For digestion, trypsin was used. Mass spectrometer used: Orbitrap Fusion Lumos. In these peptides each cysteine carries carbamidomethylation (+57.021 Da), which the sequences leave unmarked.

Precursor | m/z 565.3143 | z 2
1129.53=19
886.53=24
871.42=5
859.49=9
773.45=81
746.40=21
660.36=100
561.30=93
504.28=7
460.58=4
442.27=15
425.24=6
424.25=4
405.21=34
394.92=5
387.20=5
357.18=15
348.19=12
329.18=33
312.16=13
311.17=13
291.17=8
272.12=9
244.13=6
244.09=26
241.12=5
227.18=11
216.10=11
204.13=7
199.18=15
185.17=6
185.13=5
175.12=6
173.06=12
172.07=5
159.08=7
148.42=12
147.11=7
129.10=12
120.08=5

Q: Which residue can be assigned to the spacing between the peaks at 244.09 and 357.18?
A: The residue matching the gap of 113.09 is leucine or isoleucine (L/I), residue mass 113.08.

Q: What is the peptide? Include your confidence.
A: GN[+0.9840]ALLVGVGGSGK (0.98)

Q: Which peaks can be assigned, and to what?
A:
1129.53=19 [n/a]
886.53=24 [y10]
871.42=5 [n/a]
859.49=9 [n/a]
773.45=81 [y9]
746.40=21 [n/a]
660.36=100 [y8]
561.30=93 [y7]
504.28=7 [n/a]
460.58=4 [n/a]
442.27=15 [n/a]
425.24=6 [n/a]
424.25=4 [n/a]
405.21=34 [y5]
394.92=5 [n/a]
387.20=5 [y5-H2O]
357.18=15 [b4]
348.19=12 [y4]
329.18=33 [a4]
312.16=13 [n/a]
311.17=13 [n/a]
291.17=8 [y3]
272.12=9 [n/a]
244.13=6 [y6-NH3 2+]
244.09=26 [b3]
241.12=5 [n/a]
227.18=11 [internal-LL]
216.10=11 [a3]
204.13=7 [y2]
199.18=15 [internal-LL-CO]
185.17=6 [n/a]
185.13=5 [internal-AL]
175.12=6 [n/a]
173.06=12 [b2]
172.07=5 [n/a]
159.08=7 [n/a]
148.42=12 [n/a]
147.11=7 [y1]
129.10=12 [y1-H2O]
120.08=5 [n/a]

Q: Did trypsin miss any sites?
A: Missed cleavages: none.

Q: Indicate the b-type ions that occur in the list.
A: b2, b3 and b4.